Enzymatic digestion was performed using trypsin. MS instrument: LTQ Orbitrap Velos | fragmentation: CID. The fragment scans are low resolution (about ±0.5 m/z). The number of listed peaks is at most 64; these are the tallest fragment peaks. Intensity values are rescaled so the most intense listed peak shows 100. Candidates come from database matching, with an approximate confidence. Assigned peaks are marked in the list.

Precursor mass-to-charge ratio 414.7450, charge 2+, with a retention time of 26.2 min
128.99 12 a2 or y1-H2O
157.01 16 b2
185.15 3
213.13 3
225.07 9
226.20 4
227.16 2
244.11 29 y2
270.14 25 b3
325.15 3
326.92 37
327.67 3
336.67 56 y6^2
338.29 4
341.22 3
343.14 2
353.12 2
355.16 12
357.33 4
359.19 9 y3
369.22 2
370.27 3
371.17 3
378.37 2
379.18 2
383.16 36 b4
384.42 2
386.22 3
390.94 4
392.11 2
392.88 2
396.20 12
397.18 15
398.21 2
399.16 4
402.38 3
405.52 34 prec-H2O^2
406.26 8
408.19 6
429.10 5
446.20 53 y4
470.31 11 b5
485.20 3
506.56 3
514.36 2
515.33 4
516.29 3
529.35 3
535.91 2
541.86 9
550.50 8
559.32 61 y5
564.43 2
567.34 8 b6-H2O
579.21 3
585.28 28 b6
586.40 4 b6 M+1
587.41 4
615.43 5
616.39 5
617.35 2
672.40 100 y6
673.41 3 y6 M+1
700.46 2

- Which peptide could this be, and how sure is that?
  GVLLSDPK
Match confidence: 99%
Other possibilities: -

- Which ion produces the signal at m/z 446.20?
  The ion at m/z 446.20 is y4, corresponding to the last 4 residues (SDPK), charge 1+.

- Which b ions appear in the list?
  b2, b3, b4, b5 and b6.

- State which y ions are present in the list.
  y2, y3, y4, y5 and y6.